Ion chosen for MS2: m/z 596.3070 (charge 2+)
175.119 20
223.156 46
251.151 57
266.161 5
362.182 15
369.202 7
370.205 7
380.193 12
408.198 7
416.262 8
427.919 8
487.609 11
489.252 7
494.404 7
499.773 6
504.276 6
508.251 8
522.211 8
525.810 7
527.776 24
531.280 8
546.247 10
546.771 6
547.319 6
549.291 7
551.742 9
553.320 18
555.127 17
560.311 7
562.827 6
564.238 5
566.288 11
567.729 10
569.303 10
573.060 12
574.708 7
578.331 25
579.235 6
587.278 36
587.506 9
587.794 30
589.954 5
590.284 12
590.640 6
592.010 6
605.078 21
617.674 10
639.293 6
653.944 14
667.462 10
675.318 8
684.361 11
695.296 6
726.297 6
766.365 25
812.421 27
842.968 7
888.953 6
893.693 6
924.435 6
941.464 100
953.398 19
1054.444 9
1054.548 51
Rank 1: HLEQMHQLR (prob. 99%)
Formula: C50H82N18O14S; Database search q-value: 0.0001; Taxon: Toxoplasma gondii; Residues the ladder does not order: Q7-L8
Matched peaks:
175.119 20 y1
223.156 46 a2
251.151 57 b2
266.161 5 n/a
362.182 15 b3-H2O
369.202 7 n/a
370.205 7 n/a
380.193 12 b3
408.198 7 n/a
416.262 8 y3
427.919 8 n/a
487.609 11 n/a
489.252 7 n/a
494.404 7 n/a
499.773 6 n/a
504.276 6 n/a
508.251 8 b4
522.211 8 n/a
525.810 7 n/a
527.776 24 y8^2
531.280 8 n/a
546.247 10 n/a
546.771 6 n/a
547.319 6 n/a
549.291 7 n/a
551.742 9 n/a
553.320 18 y4
555.127 17 n/a
560.311 7 n/a
562.827 6 n/a
564.238 5 n/a
566.288 11 n/a
567.729 10 n/a
569.303 10 n/a
573.060 12 n/a
574.708 7 n/a
578.331 25 n/a
579.235 6 n/a
587.278 36 n/a
587.506 9 n/a
587.794 30 prec-NH3^2
589.954 5 n/a
590.284 12 n/a
590.640 6 n/a
592.010 6 n/a
605.078 21 n/a
617.674 10 n/a
639.293 6 b5
653.944 14 n/a
667.462 10 n/a
675.318 8 n/a
684.361 11 y5
695.296 6 n/a
726.297 6 n/a
766.365 25 n/a
812.421 27 y6
842.968 7 n/a
888.953 6 n/a
893.693 6 n/a
924.435 6 y7-NH3
941.464 100 y7
953.398 19 n/a
1054.444 9 n/a
1054.548 51 y8

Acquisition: The material is from Toxoplasma gondii ME49. Experimental condition: extract: streptavidin enrichment of biotinylated proteins, in-gel tryptic digest. The proteins had been digested by trypsin.